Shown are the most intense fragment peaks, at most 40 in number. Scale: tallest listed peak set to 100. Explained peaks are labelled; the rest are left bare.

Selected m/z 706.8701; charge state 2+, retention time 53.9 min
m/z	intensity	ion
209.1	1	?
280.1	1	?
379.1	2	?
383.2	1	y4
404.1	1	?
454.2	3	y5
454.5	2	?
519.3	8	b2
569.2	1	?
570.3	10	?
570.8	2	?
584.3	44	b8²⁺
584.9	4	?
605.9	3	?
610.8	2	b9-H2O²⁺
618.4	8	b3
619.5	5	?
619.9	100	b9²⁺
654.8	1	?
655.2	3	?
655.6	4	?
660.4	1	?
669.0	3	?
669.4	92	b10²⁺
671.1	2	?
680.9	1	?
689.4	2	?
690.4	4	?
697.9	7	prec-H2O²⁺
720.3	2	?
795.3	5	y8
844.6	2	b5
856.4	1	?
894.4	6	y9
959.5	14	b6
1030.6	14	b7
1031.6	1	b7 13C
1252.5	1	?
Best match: (+304.21)-VDVPEDAHAVG [secure, 99%]
Elemental formula: C55[13C]7H98N14[15N]2O21 | Theoretical neutral mass: 1411.7268 Da | Share of listed intensity explained: 84% | Bonds covered: 8 of 10 | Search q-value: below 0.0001 | Protein's organism: Streptomyces formicae | Neutral mass: 1411.726 Da

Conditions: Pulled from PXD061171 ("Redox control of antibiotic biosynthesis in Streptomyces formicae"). Species: Streptomyces formicae. Sample details: material: whole-cell biomass; medium: SFM agar; time: 5 days growth. Digested with trypsin. Instrument used: Orbitrap Eclipse. Fragmentation used: CID. Fragment masses are of low resolution, good to about 0.5 m/z.